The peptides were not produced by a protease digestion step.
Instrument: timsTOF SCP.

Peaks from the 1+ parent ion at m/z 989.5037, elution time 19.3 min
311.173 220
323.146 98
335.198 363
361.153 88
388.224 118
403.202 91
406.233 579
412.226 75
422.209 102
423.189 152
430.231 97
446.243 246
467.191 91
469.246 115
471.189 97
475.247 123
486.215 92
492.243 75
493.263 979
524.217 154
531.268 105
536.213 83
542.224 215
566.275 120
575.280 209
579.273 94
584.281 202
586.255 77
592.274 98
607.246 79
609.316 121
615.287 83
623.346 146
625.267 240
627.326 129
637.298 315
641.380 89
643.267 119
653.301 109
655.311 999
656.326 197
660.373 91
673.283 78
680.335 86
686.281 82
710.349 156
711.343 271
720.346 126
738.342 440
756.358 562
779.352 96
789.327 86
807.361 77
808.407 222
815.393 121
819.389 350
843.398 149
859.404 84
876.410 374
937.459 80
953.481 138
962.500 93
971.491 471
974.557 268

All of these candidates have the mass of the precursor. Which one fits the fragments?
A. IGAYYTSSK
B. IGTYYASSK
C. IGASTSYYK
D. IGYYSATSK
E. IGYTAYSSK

Answer: D

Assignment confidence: very high
Peak assignments:
* 335.198 = y3
* 406.233 = y4
* 493.263 = y5
* 656.326 = y6
* 819.389 = y7
* 876.410 = y8
* 584.281 = b5
* 655.311 = b6
* 756.358 = b7
* 843.398 = b8
* 388.224 = y4-18
* 475.247 = y5-18
* 637.298 = b6-18
* 738.342 = b7-18
* 815.393 = a8
* 971.491 = precursor-18
* 423.189 = internal YSAT
* 471.189 = internal GYYS